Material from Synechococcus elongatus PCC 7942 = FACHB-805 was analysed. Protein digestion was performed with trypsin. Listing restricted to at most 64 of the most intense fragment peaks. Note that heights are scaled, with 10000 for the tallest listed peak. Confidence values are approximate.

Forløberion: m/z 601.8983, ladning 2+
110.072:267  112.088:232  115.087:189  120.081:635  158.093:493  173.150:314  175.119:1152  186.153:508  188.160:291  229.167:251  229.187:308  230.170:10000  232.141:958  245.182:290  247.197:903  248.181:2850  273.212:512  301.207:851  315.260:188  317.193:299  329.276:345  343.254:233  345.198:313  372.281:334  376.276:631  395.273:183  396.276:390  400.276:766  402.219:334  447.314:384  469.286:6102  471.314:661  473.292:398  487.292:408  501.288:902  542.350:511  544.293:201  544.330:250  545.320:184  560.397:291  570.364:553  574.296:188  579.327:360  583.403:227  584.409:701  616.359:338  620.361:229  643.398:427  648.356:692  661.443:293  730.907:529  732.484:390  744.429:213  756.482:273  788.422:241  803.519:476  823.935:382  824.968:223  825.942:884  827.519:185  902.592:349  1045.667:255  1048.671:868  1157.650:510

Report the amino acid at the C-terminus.
K, that is, lysine.

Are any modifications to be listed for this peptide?
Yes, list a TMT 6/10/11-plex tag on the N-terminus and a TMT 6/10/11-plex tag on K8.

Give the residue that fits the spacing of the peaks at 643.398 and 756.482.
The residue matching the gap of 113.084 is leucine or isoleucine (L/I), residue mass 113.084.

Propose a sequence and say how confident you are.
(tmt)-AVAATLAK(tmt)
ID confidence: near certain, 99%

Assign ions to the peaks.
y1 376.276 | y2 447.314 | y3 560.397 | y4 661.443 | y5 732.484 | y6 803.519 | y7 902.592 | b1 301.207 | b2 400.276 | b3 471.314 | b4 542.350 | b5 643.398 | b6 756.482 | b7 827.519 | a1 273.212 | a2 372.281 | cleaved tag 230.170

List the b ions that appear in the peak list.
b1, b2, b3, b4, b5, b6 and b7.

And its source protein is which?
Dihydrolipoamide acetyltransferase component of pyruvate dehydrogenase complex (Synpcc7942_1068, Q31PC1), residues 266 to 273 (other genes whose proteins hold it: 1).